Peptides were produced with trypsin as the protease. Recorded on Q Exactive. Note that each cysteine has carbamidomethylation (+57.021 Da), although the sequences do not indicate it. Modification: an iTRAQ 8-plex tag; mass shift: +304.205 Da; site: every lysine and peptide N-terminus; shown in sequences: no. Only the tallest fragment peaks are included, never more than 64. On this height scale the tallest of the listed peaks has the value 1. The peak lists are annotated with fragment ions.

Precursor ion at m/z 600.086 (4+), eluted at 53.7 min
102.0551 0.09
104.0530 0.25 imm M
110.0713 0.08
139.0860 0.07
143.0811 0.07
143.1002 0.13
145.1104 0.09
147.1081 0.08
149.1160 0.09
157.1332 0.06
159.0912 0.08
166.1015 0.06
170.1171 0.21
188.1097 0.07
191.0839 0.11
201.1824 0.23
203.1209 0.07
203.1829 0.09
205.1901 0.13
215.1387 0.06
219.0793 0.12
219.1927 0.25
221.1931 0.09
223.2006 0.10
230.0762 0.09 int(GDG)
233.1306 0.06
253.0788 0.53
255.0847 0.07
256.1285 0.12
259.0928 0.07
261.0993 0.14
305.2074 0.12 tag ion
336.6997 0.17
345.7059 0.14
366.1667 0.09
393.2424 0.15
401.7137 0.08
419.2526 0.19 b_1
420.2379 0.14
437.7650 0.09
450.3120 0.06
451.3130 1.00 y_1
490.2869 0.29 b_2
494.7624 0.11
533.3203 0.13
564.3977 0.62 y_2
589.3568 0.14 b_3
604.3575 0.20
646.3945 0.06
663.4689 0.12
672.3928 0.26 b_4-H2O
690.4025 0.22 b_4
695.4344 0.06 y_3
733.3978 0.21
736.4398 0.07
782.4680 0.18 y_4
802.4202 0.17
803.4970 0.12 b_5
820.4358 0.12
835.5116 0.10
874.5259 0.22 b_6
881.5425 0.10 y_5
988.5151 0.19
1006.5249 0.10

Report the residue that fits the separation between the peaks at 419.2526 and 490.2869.
Gap 71.0343: alanine (A), residue mass 71.0371.

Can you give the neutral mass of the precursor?
2396.315 Da = 4 × (m/z − 1.00728).

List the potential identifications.
NAVTLAIGDGANDVSMIK
Match probability: 99%
Next best: none in contention

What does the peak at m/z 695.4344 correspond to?
m/z 695.4344 is labelled y_3, which refers to the last 3 residues (MIK), charge 1+.

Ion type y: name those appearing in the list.
y1, y2, y3, y4 and y5.

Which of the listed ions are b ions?
b1, b2, b3, b4, b5 and b6.